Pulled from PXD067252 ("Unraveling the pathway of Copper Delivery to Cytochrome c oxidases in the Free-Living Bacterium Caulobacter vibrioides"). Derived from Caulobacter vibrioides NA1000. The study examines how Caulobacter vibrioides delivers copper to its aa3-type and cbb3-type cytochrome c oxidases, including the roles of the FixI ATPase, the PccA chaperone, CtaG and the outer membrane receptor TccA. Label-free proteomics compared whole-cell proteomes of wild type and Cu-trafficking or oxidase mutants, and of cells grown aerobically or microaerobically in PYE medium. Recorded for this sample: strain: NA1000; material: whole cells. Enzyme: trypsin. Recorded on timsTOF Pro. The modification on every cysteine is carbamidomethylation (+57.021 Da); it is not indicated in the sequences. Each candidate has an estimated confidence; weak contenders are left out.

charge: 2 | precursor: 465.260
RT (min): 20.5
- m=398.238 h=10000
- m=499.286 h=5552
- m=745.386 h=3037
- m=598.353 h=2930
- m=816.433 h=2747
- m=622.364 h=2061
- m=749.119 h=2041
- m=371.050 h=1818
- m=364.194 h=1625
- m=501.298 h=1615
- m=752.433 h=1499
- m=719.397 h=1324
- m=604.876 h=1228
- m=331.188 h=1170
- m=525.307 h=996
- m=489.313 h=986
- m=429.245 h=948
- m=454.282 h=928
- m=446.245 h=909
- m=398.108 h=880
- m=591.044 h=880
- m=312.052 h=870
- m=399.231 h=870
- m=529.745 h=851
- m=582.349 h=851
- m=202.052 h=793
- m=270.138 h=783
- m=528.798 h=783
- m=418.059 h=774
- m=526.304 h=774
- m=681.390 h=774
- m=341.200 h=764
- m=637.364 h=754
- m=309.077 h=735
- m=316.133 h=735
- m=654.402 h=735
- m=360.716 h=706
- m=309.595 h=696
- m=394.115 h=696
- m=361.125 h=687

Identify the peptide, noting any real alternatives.
IAM(+15.99)VTPPGK
Est. probability: 99%

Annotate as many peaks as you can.
y4 398.238
y5 499.286
y6 598.353
y7 745.386
y8 816.433
y7-CH4SO 681.390
y7-H2O++ 364.194

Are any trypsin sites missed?
Missed sites: 0.

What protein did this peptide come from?
Histidinol dehydrogenase (hisD, Q9A5V1), residues 156 to 164.

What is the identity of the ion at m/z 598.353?
That's y6 at m/z 598.353, in other words the last 6 residues (VTPPGK), charge 1+.